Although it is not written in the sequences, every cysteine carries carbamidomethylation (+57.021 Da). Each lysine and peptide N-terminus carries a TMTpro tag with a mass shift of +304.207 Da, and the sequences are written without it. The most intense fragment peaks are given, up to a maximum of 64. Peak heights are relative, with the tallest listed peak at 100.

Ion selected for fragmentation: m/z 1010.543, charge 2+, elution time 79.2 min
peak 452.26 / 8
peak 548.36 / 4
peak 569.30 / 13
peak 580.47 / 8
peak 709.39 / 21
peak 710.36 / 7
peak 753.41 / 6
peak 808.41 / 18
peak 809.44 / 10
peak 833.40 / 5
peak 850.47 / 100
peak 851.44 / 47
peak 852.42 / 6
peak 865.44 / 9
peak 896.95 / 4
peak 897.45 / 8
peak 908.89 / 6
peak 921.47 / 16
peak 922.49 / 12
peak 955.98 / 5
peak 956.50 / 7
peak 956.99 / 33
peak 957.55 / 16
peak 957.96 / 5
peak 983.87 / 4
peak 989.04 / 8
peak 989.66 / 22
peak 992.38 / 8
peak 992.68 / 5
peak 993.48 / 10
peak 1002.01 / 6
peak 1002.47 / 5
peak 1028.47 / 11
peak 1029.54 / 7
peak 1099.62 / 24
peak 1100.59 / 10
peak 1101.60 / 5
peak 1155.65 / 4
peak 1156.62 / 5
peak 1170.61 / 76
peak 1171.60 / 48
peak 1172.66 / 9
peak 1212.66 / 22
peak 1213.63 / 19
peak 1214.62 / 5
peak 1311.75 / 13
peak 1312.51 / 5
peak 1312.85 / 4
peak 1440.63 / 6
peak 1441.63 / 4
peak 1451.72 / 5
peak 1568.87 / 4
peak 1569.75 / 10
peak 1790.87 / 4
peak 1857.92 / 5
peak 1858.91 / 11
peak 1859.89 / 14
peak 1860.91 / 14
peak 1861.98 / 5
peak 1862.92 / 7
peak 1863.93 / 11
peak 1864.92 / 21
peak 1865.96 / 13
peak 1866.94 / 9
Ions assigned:
452.26: b1
569.30: y5
580.47: b2
709.39: b3
710.36: b3 M+1
753.41: y7
808.41: b4
809.44: b4 M+1
833.40: y8-NH3
850.47: y8
851.44: y8 M+1
865.44: b5
921.47: y9
922.49: y9 M+1
992.68: y10
1028.47: b6
1029.54: b6 M+1
1099.62: b7
1100.59: b7 M+1
1155.65: y11
1170.61: b8
1171.60: b8 M+1
1212.66: y12
1213.63: y12 M+1
1311.75: y13
1440.63: y14
1441.63: y14 M+1
1451.72: b11
1568.87: y15
Call: FQEVGYAAPPSPPLSR [firm]
Formula: C87[13C]7H143N21[15N]2O26
Calculated monoisotopic mass: 2019.0750 Da
Bonds covered: 10 of 15
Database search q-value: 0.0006
Source protein: Extracellular matrix protein 1 (ECM1, A0A5K1UPK1)
Residues: 38-53
Taxon: Macaca mulatta
Precursor neutral mass: 2019.071 Da
Peptide ends: one end was not made by the enzyme
Order taken from the database: P10-S11, P12-R16

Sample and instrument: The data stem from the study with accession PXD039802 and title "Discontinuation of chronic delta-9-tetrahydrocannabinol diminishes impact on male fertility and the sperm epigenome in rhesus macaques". Sample origin: Macaca mulatta. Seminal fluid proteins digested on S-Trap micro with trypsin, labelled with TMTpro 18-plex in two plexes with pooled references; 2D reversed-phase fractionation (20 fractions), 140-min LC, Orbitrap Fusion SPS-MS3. The sample: run type: fraction series; material: seminal fluid; mixed conditions: pre-THC, moderate THC, heavy THC and post-discontinuation samples plus pooled reference. Protein cleavage by trypsin. The mass spectrometer used for acquisition was Orbitrap Fusion. Fragment tolerance: 0.5 m/z.